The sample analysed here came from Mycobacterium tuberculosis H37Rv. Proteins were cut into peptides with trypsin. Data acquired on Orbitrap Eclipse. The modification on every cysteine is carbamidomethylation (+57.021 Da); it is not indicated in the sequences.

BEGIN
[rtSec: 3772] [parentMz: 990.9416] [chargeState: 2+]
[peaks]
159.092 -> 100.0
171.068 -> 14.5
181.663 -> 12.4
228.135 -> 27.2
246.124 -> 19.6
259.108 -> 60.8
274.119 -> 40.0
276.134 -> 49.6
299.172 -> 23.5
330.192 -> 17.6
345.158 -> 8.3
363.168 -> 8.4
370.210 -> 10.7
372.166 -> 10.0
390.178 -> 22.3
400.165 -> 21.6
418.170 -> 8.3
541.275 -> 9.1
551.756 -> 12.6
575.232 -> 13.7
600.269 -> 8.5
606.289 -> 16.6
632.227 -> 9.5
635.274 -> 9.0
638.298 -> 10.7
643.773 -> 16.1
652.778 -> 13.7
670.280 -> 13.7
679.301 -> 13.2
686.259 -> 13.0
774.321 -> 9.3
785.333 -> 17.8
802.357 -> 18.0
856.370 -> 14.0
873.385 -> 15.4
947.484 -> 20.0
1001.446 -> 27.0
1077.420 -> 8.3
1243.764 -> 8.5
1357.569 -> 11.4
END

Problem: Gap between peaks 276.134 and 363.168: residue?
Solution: Spacing 87.034 -> serine (S), residue mass 87.032.

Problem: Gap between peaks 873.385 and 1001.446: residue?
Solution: Gap 128.061: glutamine (Q), residue mass 128.059.

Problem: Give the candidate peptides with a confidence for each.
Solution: VQAAGNNM(ox)AQTDSAVGSSWA (confidence 99%)

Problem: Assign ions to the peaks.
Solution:
159.092  imm W
228.135  b2
246.124  internal SW-CO
274.119  internal SW
276.134  y2
299.172  b3
345.158  y3-H2O
363.168  y3
370.210  b4
418.170  internal GSSW
541.275  b6
606.289  y6
638.298  b7-NH3
785.333  b8-NH3
802.357  b8
856.370  b9-NH3
873.385  b9
1001.446  b10
1357.569  b14-H2O

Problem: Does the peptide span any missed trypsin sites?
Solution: No missed sites.

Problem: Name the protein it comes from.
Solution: ESAT-6-like protein EsxI (esxI, P0DOA6), residues 75 to 94; it is shared, with other genes numbering 3.

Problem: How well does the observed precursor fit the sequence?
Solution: Using the theoretical m/z of 990.9394, one obtains an error of +2.2 ppm.

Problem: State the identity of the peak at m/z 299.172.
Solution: The identity of the m/z 299.172 peak is b3: the first 3 residues (VQA), charge 1+.